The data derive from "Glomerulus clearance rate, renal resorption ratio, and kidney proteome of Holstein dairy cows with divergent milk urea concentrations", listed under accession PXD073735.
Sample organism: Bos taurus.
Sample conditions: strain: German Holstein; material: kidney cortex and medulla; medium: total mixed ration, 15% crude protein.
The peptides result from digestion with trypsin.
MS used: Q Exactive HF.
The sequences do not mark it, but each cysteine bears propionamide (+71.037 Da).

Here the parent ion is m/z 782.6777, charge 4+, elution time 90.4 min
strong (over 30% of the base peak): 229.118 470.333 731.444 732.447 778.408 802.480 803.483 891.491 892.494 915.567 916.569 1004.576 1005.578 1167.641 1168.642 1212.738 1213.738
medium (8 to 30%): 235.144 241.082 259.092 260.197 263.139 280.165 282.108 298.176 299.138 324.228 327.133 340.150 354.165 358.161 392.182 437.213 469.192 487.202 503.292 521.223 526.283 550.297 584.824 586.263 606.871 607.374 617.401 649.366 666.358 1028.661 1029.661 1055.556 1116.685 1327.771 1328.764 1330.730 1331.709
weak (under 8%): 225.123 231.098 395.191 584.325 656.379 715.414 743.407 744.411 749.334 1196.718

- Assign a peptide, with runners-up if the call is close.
  1) ADIHLVELLYYVEELDPSLLANFPLLK [0.99]

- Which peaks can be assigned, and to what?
  229.118  DI internal
231.098  EE-CO internal
235.144  YV-CO internal
241.082  EE-H2O internal
259.092  EE internal
260.197  y2
263.139  YV internal
280.165  PSL-H2O internal
298.176  PSL internal
299.138  YY-CO internal
324.228  PLL internal
327.133  YY internal
340.150  VEE-H2O internal
358.161  VEE internal
392.182  YVE internal
437.213  b4
470.333  y4
487.202  EELD internal
521.223  YVEE internal
550.297  b5
584.325  b10++
606.871  y11++
617.401  y5
649.366  b6
731.444  y6
778.408  b7
802.480  y7
891.491  b8
915.567  y8
1004.576  b9
1167.641  b10
1212.738  y11
1327.771  y12

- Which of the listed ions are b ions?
  b4, b5, b6, b7, b8, b9 and b10.

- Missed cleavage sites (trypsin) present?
  None.

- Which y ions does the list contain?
  y2, y4, y5, y6, y7, y8, y11 and y12.

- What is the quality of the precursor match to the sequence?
  Compared with the calculated m/z (782.6796), the error amounts to -2.4 ppm.